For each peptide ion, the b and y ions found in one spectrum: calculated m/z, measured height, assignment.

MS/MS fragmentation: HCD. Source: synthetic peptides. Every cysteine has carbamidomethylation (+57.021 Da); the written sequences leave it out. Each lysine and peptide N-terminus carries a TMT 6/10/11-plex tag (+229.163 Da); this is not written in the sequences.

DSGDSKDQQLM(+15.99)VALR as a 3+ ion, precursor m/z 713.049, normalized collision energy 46
175.119: 1000 [y1]; 582.301: 700 [b7++]; 604.278: 620 [b4]; 345.197: 470 [b1]
710.359: 360 [b9++]; 646.330: 280 [b8++]; 524.787: 220 [b6++]; 458.309: 170 [y4]
359.240: 150 [y3]; 432.229: 140 [b2]; 489.251: 120 [b3]; 288.203: 100 [y2]
691.310: 80 [b5]; 766.901: 80 [b10++]; 1163.594: 20 [b7]

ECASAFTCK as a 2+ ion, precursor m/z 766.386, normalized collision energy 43
359.213: 1000 [b1]; 519.243: 860 [b2]; 677.313: 750 [b4]; 376.276: 680 [y1]
748.350: 650 [b5]; 590.281: 490 [b3]; 536.306: 400 [y2]; 637.354: 340 [y3]
895.418: 220 [b6]; 784.422: 190 [y4]; 428.233: 120 [y5++]; 942.492: 100 [y6]
855.460: 80 [y5]; 996.466: 80 [b7]

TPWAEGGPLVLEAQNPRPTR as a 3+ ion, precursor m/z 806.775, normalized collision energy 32
1044.553: 1000 [y19++]; 331.218: 526 [b1]; 802.947: 211 [y15++]; 470.260: 158 [y8++]
902.987: 158 [y17++]; 928.473: 158 [b7]; 175.119: 105 [y1]; 373.219: 105 [y3]
814.430: 105 [b5]; 867.468: 105 [y16++]; 1122.602: 105 [b19++]; 313.690: 53 [y5++]
685.387: 53 [b4]; 774.436: 53 [y14++]; 996.026: 53 [y18++]; 1023.552: 53 [b17++]
1138.609: 53 [b9]

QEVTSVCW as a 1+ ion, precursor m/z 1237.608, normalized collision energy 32
487.271: 1000 [b2]; 774.419: 970 [b5]; 586.340: 730 [b3]; 687.387: 640 [b4]
873.488: 500 [b6]; 1033.519: 390 [b7]; 358.229: 310 [b1]; 365.128: 70 [y2]

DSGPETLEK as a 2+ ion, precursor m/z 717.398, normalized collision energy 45
345.197: 1000 [b1]; 376.276: 650 [y1]; 432.229: 380 [b2]; 489.251: 360 [b3]
715.346: 270 [b5]; 505.318: 260 [y2]; 816.394: 170 [b6]; 719.450: 130 [y4]
618.402: 120 [y3]; 586.303: 70 [b4]; 929.478: 60 [b7]; 1089.599: 60 [y8]
945.545: 50 [y6]; 1058.520: 50 [b8]; 1002.567: 40 [y7]; 848.493: 20 [y5]

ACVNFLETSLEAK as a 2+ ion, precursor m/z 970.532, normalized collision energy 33
447.313: 1000 [y2]; 376.276: 820 [y1]; 461.238: 670 [b2]; 301.207: 560 [b1]
674.349: 540 [b4]; 821.418: 500 [b5]; 560.306: 460 [b3]; 576.355: 450 [y3]
877.519: 450 [y6]; 934.502: 380 [b6]; 1006.562: 380 [y7]; 1063.544: 330 [b7]
776.472: 300 [y5]; 1119.646: 240 [y8]; 689.440: 210 [y4]; 1380.757: 150 [y10]
1164.592: 120 [b8]; 1266.714: 120 [y9]; 1493.751: 80 [b11]; 1251.624: 70 [b9]
1479.826: 50 [y11]; 1639.856: 50 [y12]; 1364.708: 40 [b10]; 1564.788: 40 [b12]